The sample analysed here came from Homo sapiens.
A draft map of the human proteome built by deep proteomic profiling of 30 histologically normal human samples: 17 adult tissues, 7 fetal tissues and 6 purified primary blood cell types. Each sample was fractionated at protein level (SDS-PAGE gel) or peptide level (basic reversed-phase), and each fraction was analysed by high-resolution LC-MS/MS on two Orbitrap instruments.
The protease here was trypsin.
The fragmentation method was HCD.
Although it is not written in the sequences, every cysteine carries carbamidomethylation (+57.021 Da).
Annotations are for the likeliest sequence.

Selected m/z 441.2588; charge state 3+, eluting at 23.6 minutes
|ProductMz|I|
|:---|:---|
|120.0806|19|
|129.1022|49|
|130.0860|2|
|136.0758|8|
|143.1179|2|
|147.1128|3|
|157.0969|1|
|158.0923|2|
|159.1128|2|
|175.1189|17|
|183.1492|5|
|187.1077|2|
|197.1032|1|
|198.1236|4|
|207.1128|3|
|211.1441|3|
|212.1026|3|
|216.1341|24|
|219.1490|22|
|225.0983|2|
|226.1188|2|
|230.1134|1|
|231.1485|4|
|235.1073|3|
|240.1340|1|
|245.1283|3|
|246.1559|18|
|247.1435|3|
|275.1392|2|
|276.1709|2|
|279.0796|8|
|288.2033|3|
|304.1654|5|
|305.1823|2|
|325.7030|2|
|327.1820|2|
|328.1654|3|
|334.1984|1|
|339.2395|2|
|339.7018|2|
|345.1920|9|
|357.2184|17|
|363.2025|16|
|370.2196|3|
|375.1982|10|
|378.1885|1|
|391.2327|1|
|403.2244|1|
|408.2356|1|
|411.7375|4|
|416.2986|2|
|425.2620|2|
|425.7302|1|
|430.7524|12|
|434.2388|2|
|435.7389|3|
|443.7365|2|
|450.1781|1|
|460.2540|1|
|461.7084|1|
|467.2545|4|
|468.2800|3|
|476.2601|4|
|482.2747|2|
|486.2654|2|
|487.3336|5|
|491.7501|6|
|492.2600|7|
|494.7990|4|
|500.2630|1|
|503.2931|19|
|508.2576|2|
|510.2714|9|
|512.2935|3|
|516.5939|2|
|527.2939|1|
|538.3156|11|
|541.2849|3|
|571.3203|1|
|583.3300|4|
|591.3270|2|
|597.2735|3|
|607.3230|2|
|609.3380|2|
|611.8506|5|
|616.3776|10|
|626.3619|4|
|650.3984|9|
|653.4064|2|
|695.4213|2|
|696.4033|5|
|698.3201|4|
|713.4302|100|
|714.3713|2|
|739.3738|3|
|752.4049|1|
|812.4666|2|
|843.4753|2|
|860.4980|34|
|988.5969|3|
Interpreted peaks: 713.4302 (y_6+), 860.4980 (y_7+), 216.1341 (SK internal), 219.1490 (a_2+), 503.2931 (y_4+), 120.0806 (immonium F), 246.1559 (y_2+), 357.2184 (y_6++), 175.1189 (y_1+), 363.2025 (FSK internal), 430.7524 (y_7++), 538.3156 (y_9++), 616.3776 (y_5+), 375.1982 (y_3+), 345.1920 (FSK-H2O internal), 510.2714 (FSKF internal), 183.1492 (PI-CO internal), 611.8506 (y_10++), 696.4033 (y_6-NH3+), 198.1236 (SK-H2O internal), 494.7990 (y_8++), 207.1128 (FS-CO internal), 988.5969 (y_8+), 247.1435 (b_2+), 468.2800 (PIKE internal), 235.1073 (FS internal), 245.1283 (FP internal), 211.1441 (PI internal), 486.2654 (y_4-NH3+), 843.4753 (y_7-NH3+), 591.3270 (b_5-H2O+), 609.3380 (b_5+), 339.2395 (PIK internal), 276.1709 (KF internal), 695.4213 (y_6-H2O+), 158.0923 (y_1-NH3+), 460.2540 (SKFP internal), 408.2356 (y_10+++)
Best match: VFSKFPIKEAR
Assignment confidence: 0.99
Modifications: none | Elemental formula: C63H100N16O15 | Monoisotopic mass: 1320.7554 Da | Mass error: -0.6 ppm | Explained intensity: 66% | Bonds covered: 10 of 10 | Organism: Homo sapiens | Stretches of unproven order: none